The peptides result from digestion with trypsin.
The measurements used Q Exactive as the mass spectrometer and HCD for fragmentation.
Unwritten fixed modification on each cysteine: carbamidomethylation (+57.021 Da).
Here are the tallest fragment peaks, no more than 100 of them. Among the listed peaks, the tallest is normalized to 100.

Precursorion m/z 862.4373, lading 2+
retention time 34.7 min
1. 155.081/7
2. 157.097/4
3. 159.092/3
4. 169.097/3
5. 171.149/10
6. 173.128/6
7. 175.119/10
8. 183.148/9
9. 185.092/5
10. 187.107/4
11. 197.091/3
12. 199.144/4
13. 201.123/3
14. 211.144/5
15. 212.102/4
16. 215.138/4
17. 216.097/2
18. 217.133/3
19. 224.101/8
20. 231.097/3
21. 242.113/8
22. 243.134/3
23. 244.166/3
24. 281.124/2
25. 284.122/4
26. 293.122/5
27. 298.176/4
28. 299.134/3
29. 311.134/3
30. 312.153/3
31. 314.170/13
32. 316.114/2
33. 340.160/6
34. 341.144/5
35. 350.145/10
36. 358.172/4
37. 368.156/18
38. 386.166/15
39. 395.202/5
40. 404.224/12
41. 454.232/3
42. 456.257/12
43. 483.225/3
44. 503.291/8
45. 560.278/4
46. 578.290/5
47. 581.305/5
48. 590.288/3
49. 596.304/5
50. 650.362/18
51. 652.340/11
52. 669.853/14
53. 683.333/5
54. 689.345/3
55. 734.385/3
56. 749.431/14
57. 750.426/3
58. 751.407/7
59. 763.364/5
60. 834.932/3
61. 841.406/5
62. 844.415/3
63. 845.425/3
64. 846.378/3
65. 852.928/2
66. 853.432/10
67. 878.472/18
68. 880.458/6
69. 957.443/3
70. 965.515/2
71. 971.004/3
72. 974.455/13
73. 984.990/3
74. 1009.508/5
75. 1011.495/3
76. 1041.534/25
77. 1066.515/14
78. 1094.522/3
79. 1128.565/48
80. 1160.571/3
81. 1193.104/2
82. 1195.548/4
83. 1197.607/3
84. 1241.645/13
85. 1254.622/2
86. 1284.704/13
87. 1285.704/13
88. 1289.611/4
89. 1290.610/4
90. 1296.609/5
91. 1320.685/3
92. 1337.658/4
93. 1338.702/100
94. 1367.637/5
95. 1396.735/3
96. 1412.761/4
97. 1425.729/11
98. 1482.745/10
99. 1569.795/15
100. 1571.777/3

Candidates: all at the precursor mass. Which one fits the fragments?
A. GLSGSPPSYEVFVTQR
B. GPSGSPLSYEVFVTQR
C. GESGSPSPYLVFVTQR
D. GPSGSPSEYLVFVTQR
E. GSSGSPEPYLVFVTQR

B; GPSGSPLSYEVFVTQR.

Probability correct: 99%
Peak identities: b2 (155.081) | internal-PS-CO (157.097) | internal-LS-CO (173.128) | y1 (175.119) | internal-PL-CO (183.148) | internal-PS (185.092) | internal-LS (201.123) | internal-PL (211.144) | b3-H2O (224.101) | b3 (242.113) | b4-H2O (281.124) | internal-SPL (298.176) | b4 (299.134) | a5 (358.172) | b5-H2O (368.156) | b5 (386.166) | y3 (404.224) | b6 (483.225) | y4 (503.291) | b7-H2O (578.290) | b7 (596.304) | y5 (650.362) | y11²⁺ (669.853) | b8 (683.333) | internal-PLSYEV (689.345) | y6 (749.431) | prec-H2O²⁺ (853.432) | y7 (878.472) | y8 (1041.534) | y9 (1128.565) | y10 (1241.645) | y11-H2O (1320.685) | y11 (1338.702) | y12 (1425.729) | y13 (1482.745) | y14 (1569.795)